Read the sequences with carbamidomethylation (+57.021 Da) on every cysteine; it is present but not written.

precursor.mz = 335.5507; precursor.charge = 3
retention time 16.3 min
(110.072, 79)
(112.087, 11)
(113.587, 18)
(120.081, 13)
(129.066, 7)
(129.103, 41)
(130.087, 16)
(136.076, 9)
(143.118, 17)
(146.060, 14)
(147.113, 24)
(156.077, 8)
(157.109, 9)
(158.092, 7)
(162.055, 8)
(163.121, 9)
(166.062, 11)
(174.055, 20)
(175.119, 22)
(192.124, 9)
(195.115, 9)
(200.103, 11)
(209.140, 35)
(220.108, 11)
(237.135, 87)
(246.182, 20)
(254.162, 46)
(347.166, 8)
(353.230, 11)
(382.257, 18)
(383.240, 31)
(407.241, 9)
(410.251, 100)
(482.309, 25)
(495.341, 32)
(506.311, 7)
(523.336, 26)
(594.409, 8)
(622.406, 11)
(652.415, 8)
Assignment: RPVGIVHVK
Conf.: very high, 99%
Modified residues: none
Elemental formula: C46H81N15O10
Calculated monoisotopic mass: 1003.6291 Da
Bond coverage: 7 of 8
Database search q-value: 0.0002
Precursor neutral mass: 1003.630 Da
What each peak is:
(110.072, 79) Imm-H
(112.087, 11) Imm-R-NH3
(113.587, 18) ?
(120.081, 13) ?
(129.066, 7) ?
(129.103, 41) y1-H2O
(130.087, 16) y1-NH3
(136.076, 9) ?
(143.118, 17) ?
(146.060, 14) ?
(147.113, 24) y1
(156.077, 8) ?
(157.109, 9) ?
(158.092, 7) ?
(162.055, 8) ?
(163.121, 9) ?
(166.062, 11) ?
(174.055, 20) ?
(175.119, 22) ?
(192.124, 9) y3 2+
(195.115, 9) ?
(200.103, 11) ?
(209.140, 35) ?
(220.108, 11) ?
(237.135, 87) b2-NH3
(246.182, 20) y2
(254.162, 46) b2
(347.166, 8) ?
(353.230, 11) b3
(382.257, 18) a4
(383.240, 31) y3
(407.241, 9) internal GIVH
(410.251, 100) b4
(482.309, 25) y4
(495.341, 32) a5
(506.311, 7) b5-NH3
(523.336, 26) b5
(594.409, 8) a6
(622.406, 11) b6
(652.415, 8) y6

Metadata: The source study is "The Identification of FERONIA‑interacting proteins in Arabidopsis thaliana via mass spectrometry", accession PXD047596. The material is from Arabidopsis thaliana. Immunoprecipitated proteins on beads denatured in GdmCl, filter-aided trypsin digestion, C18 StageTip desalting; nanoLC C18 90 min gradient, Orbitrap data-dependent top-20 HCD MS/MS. The enzyme used for digestion was trypsin. Which instrument and fragmentation? Q Exactive HF-X and HCD.